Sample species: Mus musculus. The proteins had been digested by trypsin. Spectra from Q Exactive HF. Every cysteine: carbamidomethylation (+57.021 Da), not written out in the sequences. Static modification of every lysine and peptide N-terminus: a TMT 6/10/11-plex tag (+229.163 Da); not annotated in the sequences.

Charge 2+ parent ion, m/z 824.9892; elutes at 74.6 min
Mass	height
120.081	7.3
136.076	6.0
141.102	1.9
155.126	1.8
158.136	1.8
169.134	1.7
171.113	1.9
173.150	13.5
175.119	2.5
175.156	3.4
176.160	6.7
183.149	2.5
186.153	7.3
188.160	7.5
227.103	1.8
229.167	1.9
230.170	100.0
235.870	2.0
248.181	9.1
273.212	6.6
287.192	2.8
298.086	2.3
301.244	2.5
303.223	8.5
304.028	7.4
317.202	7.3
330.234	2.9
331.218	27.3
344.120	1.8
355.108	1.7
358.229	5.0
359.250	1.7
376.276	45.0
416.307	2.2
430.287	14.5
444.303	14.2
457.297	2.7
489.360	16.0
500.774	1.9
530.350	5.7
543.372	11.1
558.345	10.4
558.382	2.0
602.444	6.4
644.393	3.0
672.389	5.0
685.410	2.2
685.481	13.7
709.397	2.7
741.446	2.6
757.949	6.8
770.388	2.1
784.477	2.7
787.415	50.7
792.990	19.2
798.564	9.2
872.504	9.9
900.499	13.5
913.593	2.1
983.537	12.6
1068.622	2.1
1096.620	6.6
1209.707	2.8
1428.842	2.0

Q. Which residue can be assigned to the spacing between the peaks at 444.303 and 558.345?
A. The observed gap, 114.042, agrees with the residue mass of asparagine (N), 114.043.

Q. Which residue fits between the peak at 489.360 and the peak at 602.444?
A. Observed 113.084, residue mass 113.084, matched to leucine or isoleucine (L/I).

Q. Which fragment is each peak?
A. y1 376.28; y2 489.36; y3 602.44; b1 331.22; b2 444.30; b3 558.35; b4 672.39; b5 787.42; b6 900.50; y1-NH3 359.25; y4-CH4SO 685.48; y5-CH4SO 798.56; y6-CH4SO 913.59; b5-NH3 770.39; b7-CH4SO 983.54; b8-CH4SO 1096.62; b9-CH4SO 1209.71; a1 303.22; a2 416.31; a3 530.35; a4 644.39; a6 872.50; precursor-CH4SO^2 792.99; NND internal 344.12; intact tag 230.17

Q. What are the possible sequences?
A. TLNNDIM(+15.99)LIK
Reliability: confident, 99%
Next best: none in contention